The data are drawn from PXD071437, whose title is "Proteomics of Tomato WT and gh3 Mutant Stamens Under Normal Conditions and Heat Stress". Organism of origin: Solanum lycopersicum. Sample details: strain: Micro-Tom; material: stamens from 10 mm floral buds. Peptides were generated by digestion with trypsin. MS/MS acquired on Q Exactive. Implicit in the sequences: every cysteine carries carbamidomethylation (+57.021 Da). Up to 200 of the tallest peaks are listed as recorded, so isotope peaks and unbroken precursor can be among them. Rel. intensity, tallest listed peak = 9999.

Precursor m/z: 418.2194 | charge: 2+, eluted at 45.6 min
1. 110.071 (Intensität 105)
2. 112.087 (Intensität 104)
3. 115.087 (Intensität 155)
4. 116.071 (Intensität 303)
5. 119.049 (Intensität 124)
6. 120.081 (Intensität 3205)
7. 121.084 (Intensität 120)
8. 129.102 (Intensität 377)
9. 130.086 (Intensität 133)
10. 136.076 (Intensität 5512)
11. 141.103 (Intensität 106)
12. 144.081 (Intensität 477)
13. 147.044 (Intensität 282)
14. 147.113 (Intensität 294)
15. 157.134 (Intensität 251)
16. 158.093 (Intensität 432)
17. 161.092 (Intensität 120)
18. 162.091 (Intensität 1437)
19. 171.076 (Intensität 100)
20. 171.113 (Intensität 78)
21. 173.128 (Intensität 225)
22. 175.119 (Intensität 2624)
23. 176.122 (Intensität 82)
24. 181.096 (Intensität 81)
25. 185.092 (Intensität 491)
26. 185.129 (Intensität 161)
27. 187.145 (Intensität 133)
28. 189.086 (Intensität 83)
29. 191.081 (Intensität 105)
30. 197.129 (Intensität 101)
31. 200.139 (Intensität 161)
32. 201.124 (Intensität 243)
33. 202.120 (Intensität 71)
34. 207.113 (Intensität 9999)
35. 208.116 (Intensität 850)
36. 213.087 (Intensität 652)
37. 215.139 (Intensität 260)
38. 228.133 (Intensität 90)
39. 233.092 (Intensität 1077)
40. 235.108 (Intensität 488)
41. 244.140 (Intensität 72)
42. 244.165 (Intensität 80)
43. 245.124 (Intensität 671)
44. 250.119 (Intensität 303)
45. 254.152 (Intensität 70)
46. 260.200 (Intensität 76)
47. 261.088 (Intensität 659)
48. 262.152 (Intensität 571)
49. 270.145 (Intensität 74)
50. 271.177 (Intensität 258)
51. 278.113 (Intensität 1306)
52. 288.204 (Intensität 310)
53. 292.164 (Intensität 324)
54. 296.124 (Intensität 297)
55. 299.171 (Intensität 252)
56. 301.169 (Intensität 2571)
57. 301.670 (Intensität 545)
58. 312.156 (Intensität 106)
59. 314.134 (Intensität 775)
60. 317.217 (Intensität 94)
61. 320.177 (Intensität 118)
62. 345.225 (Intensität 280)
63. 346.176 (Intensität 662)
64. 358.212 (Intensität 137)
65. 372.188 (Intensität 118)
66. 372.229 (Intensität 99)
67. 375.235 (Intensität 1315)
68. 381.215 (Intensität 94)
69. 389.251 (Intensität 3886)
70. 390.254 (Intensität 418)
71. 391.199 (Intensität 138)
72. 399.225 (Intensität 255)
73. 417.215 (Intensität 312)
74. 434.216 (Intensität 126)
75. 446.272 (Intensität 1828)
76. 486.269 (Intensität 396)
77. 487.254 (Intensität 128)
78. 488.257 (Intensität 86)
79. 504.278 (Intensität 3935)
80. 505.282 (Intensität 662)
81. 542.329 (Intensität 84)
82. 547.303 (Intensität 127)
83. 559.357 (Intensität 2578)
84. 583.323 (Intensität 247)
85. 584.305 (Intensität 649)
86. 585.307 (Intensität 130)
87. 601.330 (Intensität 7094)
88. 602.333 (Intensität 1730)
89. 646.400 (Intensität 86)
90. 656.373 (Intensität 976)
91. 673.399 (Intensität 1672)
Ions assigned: 112.087 immonium R-NH3, 120.081 immonium F, 121.084 immonium F 13C, 158.093 y1-NH3+, 175.119 y1+, 176.122 y1+ 13C, 185.092 PD-CO internal, 187.145 TI-CO internal, 197.129 TI-H2O internal, 207.113 a2+, 208.116 a2+ 13C, 213.087 PD internal, 215.139 TI internal, 235.108 b2+, 271.177 y2-NH3+, 288.204 y2+, 292.164 y5-H2O++, 296.124 PDT-H2O internal, 301.169 y5++, 301.670 y5++ 13C, 314.134 PDT internal, 389.251 y3+, 390.254 y3+ 13C, 486.269 y4-H2O+, 487.254 y4-NH3+, 488.257 y4-NH3+ 13C, 504.278 y4+, 505.282 y4+ 13C, 583.323 y5-H2O+, 584.305 y5-NH3+, 585.307 y5-NH3+ 13C, 601.330 y5+, 602.333 y5+ 13C
Top hit: SFPDTIR [99%]
Molecular formula: C37H58N10O12 | Calculated mass: 834.4236 Da | Precursor error: +0.8 ppm | Explained intensity: 62%
Likely interfering peptide: YNLAISR [z=2] - 262.152 y2+, 278.113 b2+, 375.235 y3+, 391.199 b3+, 446.272 y4+, 559.357 y5+, 673.399 y6+